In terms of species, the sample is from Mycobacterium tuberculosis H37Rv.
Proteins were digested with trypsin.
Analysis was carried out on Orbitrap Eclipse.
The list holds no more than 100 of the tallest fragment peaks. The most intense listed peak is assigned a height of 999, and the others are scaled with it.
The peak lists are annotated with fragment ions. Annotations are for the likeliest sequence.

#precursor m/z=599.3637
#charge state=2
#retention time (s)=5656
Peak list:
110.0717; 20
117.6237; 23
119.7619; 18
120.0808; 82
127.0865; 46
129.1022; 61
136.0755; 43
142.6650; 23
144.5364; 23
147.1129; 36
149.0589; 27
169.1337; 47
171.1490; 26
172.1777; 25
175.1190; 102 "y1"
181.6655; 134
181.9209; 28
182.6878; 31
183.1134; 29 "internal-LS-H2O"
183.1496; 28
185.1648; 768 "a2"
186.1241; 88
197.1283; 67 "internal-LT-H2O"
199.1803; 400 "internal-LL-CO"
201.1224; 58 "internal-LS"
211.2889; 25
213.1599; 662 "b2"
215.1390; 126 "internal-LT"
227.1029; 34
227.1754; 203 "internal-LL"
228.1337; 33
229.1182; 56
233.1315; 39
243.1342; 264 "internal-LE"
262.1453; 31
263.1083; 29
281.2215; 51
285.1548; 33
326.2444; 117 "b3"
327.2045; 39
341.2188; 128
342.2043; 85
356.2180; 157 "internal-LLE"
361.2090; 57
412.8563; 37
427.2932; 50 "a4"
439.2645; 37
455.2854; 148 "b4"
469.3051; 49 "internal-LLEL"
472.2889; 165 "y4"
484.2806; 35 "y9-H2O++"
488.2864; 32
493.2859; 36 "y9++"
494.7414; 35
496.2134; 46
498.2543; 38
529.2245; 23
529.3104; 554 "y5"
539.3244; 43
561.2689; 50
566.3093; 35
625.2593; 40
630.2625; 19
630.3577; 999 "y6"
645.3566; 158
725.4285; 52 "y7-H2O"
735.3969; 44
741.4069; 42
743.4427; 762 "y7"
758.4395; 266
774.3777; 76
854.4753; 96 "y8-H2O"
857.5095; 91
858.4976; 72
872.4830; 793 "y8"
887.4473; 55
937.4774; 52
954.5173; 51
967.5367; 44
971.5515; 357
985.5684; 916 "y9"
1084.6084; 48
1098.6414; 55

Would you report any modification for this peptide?
No reportable modification.

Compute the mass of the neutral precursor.
1196.713 Da, found by subtracting 1.00728 from the m/z and multiplying the difference by 2.

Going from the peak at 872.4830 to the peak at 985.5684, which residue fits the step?
Gap of 113.0854 observed, consistent with residue mass 113.0841 for leucine or isoleucine (L/I).

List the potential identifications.
1. VLLELTGPLSR, very strong, 99%

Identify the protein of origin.
Conserved protein (Rv3099c, O05777), residues 204 to 214.

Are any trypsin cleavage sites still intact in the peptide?
Zero.

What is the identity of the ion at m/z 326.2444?
That's b3 at m/z 326.2444, in other words the first 3 residues (VLL), charge 1+.

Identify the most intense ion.
Identity of m/z 630.3577: y6 - the last 6 residues (TGPLSR), charge 1+.